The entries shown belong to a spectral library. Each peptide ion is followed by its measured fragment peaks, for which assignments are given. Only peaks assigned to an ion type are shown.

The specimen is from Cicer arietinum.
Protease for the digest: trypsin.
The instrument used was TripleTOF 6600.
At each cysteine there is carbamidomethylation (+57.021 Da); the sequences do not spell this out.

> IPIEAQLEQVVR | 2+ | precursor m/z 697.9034
183.148 | 307 = a(2);
211.144 | 307 = b(2);
373.259 | 154 = y(3);
630.345 | 154 = y(5);
641.352 | 154 = y(11)^2+;
743.429 | 77 = y(6);
748.423 | 64 = b(7)-NH3;
871.509 | 154 = y(7);
942.551 | 696 = y(8);
1071.573 | 999 = y(9);
1281.715 | 154 = y(11)
Match confidence: 99%

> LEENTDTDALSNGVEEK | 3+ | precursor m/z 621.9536
203.100 | 381 = y(3)^2+;
215.143 | 152 = a(2);
244.092 | 76 = int. EN;
244.123 | 76 = y(4)-NH3^2+;
259.095 | 152 = int. EE;
276.158 | 152 = y(2);
387.194 | 229 = y(3)-H2O;
504.267 | 152 = y(4);
675.333 | 305 = y(6);
762.362 | 999 = y(7);
785.343 | 152 = b(7)-H2O;
858.410 | 152 = y(8)-NH3;
875.452 | 305 = y(8);
972.387 | 152 = b(9)-NH3;
1061.522 | 229 = y(10);
1102.503 | 152 = b(10);
1162.561 | 63 = y(11)
Match confidence: 99%

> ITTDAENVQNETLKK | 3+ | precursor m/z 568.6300
187.147 | 375 = a(2);
197.128 | 375 = b(2)-H2O;
484.243 | 250 = b(5)-H2O;
618.377 | 250 = y(5);
637.337 | 250 = y(11)^2+;
732.429 | 375 = y(6);
795.907 | 500 = y(14)^2+;
842.472 | 375 = y(7)-H2O;
860.488 | 624 = y(7);
959.553 | 250 = y(8);
1073.602 | 387 = y(9);
1202.633 | 104 = y(10);
1316.608 | 111 = b(12);
1489.749 | 999 = y(13)
Match confidence: 99%

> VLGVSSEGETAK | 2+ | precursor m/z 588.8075
129.102 | 235 = y(1)-H2O;
185.164 | 762 = a(2);
213.160 | 291 = b(2);
270.181 | 302 = b(3);
319.198 | 134 = y(3);
430.221 | 67 = y(4)-H2O;
505.256 | 134 = y(5);
721.326 | 168 = y(7);
808.367 | 972 = y(8);
907.432 | 148 = y(9);
964.455 | 999 = y(10)
Match confidence: 99%

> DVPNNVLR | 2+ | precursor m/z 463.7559
158.092 | 15 = y(1)-NH3;
175.117 | 40 = y(1);
187.107 | 322 = a(2);
212.103 | 25 = int. PN;
215.104 | 71 = b(2);
288.201 | 20 = y(2);
348.194 | 40 = y(6)-NH3^2+;
387.268 | 30 = y(3);
501.313 | 71 = y(4);
598.331 | 46 = y(5)-NH3;
615.354 | 182 = y(5);
695.387 | 15 = y(6)-NH3;
712.411 | 999 = y(6)
Match confidence: 99%

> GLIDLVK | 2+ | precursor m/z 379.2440
143.118 | 437 = a(2);
246.184 | 82 = y(2);
359.263 | 136 = y(3);
474.296 | 437 = y(4);
587.378 | 999 = y(5)
Match confidence: 95%